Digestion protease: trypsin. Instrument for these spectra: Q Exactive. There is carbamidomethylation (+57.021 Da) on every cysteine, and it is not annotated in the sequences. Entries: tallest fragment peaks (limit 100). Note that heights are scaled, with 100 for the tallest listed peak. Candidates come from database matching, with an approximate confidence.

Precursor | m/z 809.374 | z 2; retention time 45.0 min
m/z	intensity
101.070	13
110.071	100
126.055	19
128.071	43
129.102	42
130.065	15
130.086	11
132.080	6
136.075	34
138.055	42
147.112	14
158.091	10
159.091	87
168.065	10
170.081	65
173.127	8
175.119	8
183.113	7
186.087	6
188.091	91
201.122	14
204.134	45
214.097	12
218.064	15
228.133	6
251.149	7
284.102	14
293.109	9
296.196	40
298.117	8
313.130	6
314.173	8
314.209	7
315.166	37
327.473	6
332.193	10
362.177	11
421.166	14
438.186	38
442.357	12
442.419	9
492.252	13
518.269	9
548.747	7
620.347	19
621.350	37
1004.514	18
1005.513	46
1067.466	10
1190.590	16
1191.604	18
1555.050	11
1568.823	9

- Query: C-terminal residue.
  K = lysine.

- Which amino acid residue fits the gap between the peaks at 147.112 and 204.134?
  Delta = 57.022; match: glycine (G) (residue mass 57.021).

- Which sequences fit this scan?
  WNHLEQYEWQGK
How sure: secure, 99%

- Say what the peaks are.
  imm(Q) 101.070 | imm(H) 110.071 | y1-H2O 129.102 | y1-NH3 130.086 | imm(Y) 136.075 | y1 147.112 | imm(W) 159.091 | y2 204.134 | b2-NH3 284.102 | y3-NH3 315.166 | y3 332.193 | b3-NH3 421.166 | b3 438.186 | y4 518.269 | y8 1067.466

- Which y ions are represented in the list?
  y1, y2, y3, y4 and y8.

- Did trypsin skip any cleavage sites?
  None were missed.

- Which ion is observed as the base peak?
  m/z 110.071: imm(H), the immonium ion of histidine.